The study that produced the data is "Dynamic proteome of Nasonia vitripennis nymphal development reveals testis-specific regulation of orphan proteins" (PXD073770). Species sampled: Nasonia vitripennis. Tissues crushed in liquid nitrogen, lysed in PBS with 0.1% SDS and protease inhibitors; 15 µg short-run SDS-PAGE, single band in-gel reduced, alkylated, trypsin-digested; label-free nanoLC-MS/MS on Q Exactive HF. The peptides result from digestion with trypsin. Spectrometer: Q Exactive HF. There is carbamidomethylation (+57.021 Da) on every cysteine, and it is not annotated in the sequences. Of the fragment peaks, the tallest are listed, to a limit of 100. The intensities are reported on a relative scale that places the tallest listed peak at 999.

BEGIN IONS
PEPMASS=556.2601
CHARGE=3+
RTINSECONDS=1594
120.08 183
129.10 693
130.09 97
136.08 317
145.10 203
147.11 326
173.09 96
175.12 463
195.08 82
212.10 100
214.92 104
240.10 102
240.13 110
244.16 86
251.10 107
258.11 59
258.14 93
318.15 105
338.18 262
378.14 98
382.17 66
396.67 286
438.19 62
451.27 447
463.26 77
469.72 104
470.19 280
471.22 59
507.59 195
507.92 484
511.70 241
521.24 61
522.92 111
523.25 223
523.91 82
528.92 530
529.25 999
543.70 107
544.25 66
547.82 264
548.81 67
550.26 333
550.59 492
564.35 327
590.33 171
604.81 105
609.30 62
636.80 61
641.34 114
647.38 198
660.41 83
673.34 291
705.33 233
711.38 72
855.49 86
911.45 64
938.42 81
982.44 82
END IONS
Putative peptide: QEHREEM(ox)M(ox)LLYR (very high, 99%)
Chemical formula: C69H111N21O23S2
Matched intensity: 40%
Backbone bonds with an ion: 7 of 11
Precursor neutral mass: 1665.758 Da
Marked peaks: y1+ +R = 175.12, y2+ +Y = 338.18, y3+ +L = 451.27, y4+ +L = 564.35, y5+ +M(ox) = 711.38, y9++ = 636.80, y10++ +H = 705.33, b2+ +QE = 258.11, y5-CH4SO+ = 647.38, y9-CH4SO++ = 604.81, y10-CH4SO++ = 673.34, b2-H2O+ = 240.10, b3-NH3+ = 378.14, b6-NH3++ = 396.67, b7-NH3++ = 470.19, b8-NH3++ = 543.70, precursor-H2O+++ = 550.26, precursor-NH3+++ = 550.59, Y immonium = 136.08